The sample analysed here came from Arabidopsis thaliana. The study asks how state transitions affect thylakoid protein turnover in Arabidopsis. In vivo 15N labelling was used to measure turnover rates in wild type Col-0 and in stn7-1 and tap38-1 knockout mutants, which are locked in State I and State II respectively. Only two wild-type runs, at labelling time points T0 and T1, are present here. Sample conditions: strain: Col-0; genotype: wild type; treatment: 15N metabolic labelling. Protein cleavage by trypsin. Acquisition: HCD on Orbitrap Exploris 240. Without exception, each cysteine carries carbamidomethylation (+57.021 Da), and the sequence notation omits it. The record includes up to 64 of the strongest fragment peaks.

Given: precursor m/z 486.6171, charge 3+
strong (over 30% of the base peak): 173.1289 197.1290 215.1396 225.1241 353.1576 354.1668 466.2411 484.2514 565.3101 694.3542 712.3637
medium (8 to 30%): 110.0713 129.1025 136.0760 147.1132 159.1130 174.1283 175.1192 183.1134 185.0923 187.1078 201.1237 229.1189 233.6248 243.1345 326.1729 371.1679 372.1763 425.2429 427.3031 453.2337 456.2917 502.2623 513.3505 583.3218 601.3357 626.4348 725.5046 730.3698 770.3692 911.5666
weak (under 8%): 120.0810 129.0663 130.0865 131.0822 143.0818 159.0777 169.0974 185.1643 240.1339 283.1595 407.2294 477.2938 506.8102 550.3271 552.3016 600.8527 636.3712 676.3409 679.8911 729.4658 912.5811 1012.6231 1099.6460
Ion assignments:
mz,ion
175.1192,y1
513.3505,y4
626.4348,y5
725.5046,y6
911.5666,y8
456.2917,y8++
1012.6231,y9
506.8102,y9++
1099.6460,y10
550.3271,y10++
600.8527,y11++
636.3712,y12++
679.8911,y13++
187.1078,b2
169.0974,b2-H2O
240.1339,b3-H2O
159.1130,a2
Leading candidate: VSATSTGEVLPIKR
Match probability: 0.90
Competing matches: none
Theoretical neutral mass: 1456.8249 Da | Precursor error: +3.1 ppm | Matched intensity: 14% | Bonds covered: 10 of 13 | Taxon: Arabidopsis thaliana | Residues whose order the peaks leave open: G7-E8, P11-K13